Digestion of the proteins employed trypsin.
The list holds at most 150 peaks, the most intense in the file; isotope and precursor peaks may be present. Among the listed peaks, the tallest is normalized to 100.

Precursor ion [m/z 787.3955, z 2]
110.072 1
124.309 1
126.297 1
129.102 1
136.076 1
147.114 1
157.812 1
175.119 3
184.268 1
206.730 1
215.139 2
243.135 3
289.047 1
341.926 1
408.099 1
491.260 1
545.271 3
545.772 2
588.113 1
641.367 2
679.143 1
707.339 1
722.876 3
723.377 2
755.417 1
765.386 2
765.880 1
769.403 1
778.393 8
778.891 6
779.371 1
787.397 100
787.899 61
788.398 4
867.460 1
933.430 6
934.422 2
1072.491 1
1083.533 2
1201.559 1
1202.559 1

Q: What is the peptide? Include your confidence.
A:
- ELIERPESETNTR - 99%

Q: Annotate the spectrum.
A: y1 at 175.119, y4 at 491.260, y6 at 707.339, y8 at 933.430, y9^2 at 545.271, y12^2 at 722.876, b2 at 243.135, b5 at 641.367, b7 at 867.460, b9 at 1083.533, y10-NH3 at 1201.559, a2 at 215.139, precursor-H2O^2 at 778.393, precursor^2 at 787.397, y9^2 iso1 at 545.772, y12^2 iso1 at 723.377, precursor-H2O^2 iso1 at 778.891, precursor^2 iso1 at 787.899, precursor^2 iso2 at 788.398, y10-NH3 iso1 at 1202.559

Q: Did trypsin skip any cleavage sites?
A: No.

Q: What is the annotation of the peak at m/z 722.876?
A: Peak at m/z 722.876, assigned y12^2: the last 12 residues (LIERPESETNTR), charge 2+.

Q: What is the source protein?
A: Host cell factor (Hcf, Q9V4C8), residues 1220 to 1232.

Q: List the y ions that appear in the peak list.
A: y1, y4, y6, y8, y9 and y12.